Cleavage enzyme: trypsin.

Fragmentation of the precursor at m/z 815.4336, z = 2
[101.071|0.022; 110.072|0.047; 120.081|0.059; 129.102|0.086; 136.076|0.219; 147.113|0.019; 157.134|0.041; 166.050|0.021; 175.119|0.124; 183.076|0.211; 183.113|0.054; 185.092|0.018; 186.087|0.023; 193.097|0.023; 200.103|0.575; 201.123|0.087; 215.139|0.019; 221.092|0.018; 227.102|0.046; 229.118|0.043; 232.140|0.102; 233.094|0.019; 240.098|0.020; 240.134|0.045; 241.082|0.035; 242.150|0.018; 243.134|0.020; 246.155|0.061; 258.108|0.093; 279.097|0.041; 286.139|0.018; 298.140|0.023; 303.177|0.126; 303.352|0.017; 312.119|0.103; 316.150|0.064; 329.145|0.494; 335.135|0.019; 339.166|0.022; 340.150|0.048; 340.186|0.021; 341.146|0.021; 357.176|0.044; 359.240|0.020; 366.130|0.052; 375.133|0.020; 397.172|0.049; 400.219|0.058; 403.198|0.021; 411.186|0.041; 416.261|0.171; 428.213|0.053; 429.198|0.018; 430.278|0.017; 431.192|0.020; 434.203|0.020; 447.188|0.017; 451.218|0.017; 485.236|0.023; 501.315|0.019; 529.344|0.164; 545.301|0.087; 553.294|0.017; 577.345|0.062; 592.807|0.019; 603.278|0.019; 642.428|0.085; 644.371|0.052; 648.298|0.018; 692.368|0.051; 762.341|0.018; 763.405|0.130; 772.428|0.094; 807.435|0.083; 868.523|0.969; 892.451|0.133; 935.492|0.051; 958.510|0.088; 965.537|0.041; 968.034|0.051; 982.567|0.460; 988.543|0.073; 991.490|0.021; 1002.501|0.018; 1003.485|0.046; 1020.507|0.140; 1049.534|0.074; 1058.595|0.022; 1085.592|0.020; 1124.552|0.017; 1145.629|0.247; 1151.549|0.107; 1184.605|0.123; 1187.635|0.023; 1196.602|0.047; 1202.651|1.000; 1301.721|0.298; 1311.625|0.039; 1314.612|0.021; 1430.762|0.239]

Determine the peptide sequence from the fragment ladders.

The precursor at m/z 815.4336 with charge 2+ has a neutral mass of 1628.853 Da.

Beginning at water plus a proton (19.018), read the y ions from the C-terminus:
y1 175.119: +156.101 = R
y2 232.140: +57.021 = G
y3 303.177: +71.037 = A
y4 416.261: +113.084 = L/I
y5 529.344: +113.083 = L/I
y6 642.428: +113.084 = L/I
y8 868.523: +226.095 = possibly E + P
y9 982.567: +114.044 = N
y10 1145.629: +163.062 = Y
y11 1202.651: +57.022 = G
y12 1301.721: +99.070 = V
y13 1430.762: +129.041 = E
From the last y ion to the whole peptide (MH+): 199.10 = possibly A + Q

b series read N-terminus first; origin at a proton (1.007):
b2 200.103: +199.096 = possibly A + Q
b3 329.145: +129.042 = E
b4 428.213: +99.068 = V
b5 485.236: +57.023 = G
b6 648.298: +163.062 = Y
b7 762.341: +114.043 = N

What the steps support is <199.096>EVGYN<226.095>LLLAGR; they leave the rest open. L is written for L/I.

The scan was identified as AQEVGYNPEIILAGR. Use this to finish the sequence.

Gap 199.096 -> AQ (199.096)
Gap 226.095 -> PE (226.095)
Its calculated mass is 1628.852 Da, and the precursor gives 1628.853.

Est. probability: 99%
Labelled peaks: 101.071 (immonium Q), 136.076 (immonium Y), 175.119 (y1), 183.076 (b2-NH3), 193.097 (internal GY-CO), 200.103 (b2), 201.123 (internal EV-CO), 215.139 (internal EI-CO), 221.092 (internal GY), 227.102 (internal PE), 229.118 (internal EV), 232.140 (y2), 240.098 (internal QE-H2O), 242.150 (internal LAG), 243.134 (internal EI), 258.108 (internal QE), 286.139 (internal EVG), 303.177 (y3), 312.119 (b3-NH3), 329.145 (b3), 335.135 (internal GYN), 339.166 (internal QEV-H2O), 340.186 (internal PEI), 341.146 (internal NPE), 357.176 (internal QEV), 400.219 (a4), 411.186 (b4-NH3), 416.261 (y4), 428.213 (b4), 434.203 (internal VGYN), 485.236 (b5), 529.344 (y5), 642.428 (y6), 648.298 (b6), 762.341 (b7), 868.523 (y8), 965.537 (y9-NH3), 982.567 (y9), 1145.629 (y10), 1196.602 (b11-H2O), 1202.651 (y11), 1301.721 (y12), 1430.762 (y13)